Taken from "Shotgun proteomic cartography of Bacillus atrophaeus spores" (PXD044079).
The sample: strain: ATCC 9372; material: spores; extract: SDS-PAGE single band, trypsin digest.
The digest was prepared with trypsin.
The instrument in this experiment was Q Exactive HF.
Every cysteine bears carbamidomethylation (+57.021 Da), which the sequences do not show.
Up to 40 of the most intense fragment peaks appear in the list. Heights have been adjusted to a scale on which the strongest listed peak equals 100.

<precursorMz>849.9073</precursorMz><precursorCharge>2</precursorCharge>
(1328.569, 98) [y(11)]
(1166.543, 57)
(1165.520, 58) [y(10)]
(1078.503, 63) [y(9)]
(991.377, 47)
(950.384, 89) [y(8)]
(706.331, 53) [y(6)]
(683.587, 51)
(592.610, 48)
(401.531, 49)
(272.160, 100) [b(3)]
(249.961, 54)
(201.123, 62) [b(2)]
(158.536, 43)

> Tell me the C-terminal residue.
R, arginine.

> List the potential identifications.
TVAVYSKEDSGSYHR - 0.99

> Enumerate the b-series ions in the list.
b2 and b3.